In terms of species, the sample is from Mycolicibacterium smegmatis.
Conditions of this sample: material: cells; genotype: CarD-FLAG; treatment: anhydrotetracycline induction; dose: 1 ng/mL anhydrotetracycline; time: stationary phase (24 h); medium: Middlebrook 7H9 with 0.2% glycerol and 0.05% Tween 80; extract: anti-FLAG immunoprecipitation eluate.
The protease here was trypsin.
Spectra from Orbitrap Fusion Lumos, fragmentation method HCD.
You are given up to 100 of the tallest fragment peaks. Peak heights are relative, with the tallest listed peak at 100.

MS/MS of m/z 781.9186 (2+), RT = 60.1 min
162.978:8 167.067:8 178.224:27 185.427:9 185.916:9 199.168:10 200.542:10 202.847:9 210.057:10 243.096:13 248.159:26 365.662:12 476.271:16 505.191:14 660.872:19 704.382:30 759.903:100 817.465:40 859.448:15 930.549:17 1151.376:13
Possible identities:
1. [Delta:H(2)C(2)]-TDFDKLIIDVETK (probable)
Calculated monoisotopic mass: 1561.8239 Da
Mass error: -0.8 ppm
Intensity explained: 46%
Taxon: Mycolicibacterium smegmatis
Measured neutral mass: 1561.823 Da
Residues whose order the peaks leave open: T1-D2, F3-D4, I8-D9, V10-E11, T12-K13
Peak labels: y2 at 248.16, y4 at 476.27, y6 at 704.38, y7 at 817.47, y8 at 930.55, y11++ at 660.87, b2 at 243.10, b4 at 505.19, b7 at 859.45